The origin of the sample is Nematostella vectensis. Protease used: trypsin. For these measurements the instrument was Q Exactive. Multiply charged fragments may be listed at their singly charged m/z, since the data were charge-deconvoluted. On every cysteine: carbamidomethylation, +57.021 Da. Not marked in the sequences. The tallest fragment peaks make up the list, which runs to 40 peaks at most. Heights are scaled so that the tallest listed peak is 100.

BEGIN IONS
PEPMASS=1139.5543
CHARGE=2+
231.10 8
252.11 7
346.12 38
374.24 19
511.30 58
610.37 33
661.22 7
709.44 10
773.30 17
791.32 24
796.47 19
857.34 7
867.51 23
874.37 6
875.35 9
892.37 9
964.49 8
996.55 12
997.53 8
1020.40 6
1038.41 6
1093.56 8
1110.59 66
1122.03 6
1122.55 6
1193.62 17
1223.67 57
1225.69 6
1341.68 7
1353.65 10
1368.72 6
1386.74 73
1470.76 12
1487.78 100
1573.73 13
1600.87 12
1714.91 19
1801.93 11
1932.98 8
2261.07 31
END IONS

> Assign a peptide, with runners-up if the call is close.
TEDMSNLTYLNEASVVHNLK (confidence 0.99)

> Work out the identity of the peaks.
y3	374.24
y4	511.30
y5	610.37
y6	709.44
y7	796.47
y8	867.51
y9	996.55
y10	1110.59
y11	1223.67
y12	1386.74
y13	1487.78
y14	1600.87
y15	1714.91
y16	1801.93
y17	1932.98
b2	231.10
b3	346.12
b7	791.32
b8	892.37
y10-NH3	1093.56
y12-H2O	1368.72
y13-NH3	1470.76
b6-NH3	661.22
b8-H2O	874.37
b8-NH3	875.35
b9-NH3	1038.41
internal HN	252.11

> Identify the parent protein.
Uncharacterized protein (NEMVEDRAFT_v1g93924, A7RUG0), residues 82 to 101 (shared; other genes: 1).

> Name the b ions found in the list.
b2, b3, b7 and b8.